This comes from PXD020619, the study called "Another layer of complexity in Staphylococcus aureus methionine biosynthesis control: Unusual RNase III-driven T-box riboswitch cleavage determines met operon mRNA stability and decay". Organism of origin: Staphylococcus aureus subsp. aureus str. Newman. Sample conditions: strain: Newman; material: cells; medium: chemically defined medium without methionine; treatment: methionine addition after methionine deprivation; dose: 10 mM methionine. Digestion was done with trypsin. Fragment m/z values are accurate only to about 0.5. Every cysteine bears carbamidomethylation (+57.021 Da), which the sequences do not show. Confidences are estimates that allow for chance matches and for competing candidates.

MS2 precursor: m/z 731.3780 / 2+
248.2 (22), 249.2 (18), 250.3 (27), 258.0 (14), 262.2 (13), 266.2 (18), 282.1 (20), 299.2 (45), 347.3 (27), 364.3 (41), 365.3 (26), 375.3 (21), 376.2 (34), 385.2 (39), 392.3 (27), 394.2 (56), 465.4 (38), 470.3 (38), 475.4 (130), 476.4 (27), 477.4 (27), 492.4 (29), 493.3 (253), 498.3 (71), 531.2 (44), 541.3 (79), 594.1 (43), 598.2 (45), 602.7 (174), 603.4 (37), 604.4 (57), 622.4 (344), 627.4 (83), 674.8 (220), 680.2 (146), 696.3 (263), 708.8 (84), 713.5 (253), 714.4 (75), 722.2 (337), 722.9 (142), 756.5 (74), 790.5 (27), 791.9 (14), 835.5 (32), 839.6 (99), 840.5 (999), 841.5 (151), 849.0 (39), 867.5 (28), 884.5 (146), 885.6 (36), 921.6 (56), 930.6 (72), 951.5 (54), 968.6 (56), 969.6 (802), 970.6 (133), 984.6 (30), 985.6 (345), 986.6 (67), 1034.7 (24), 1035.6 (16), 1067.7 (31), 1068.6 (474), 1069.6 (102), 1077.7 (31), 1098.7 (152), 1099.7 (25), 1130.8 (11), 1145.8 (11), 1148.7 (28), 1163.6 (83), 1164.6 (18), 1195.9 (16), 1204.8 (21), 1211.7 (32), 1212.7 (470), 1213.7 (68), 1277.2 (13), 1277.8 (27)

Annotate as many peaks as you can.
299.2: y2 | 541.3: y4 | 840.5: y7 | 969.6: y8 | 1068.6: y9 | 1204.8: y10 | 696.3: y12++ | 394.2: b4 | 493.3: b5 | 622.4: b6 | 790.5: b8 | 921.6: b9 | 1034.7: b10 | 1163.6: b11 | 1277.8: b12 | 951.5: y8-H2O | 376.2: b4-H2O | 475.4: b5-H2O | 604.4: b6-H2O | 465.4: a5 | 722.2: p-H2O++ | 841.5: y7 isotope | 970.6: y8 isotope | 1035.6: b10 isotope | 1069.6: y9 isotope | 1164.6: b11 isotope

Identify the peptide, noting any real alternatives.
AGEK[Label:13C(6)15N(2)]VEPAMIENR[Label:13C(6)15N(4)] [confident, 99%]

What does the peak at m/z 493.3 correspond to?
m/z 493.3 = b5; the first 5 residues (AGEKV), charge 1+.

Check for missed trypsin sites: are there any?
No missed sites.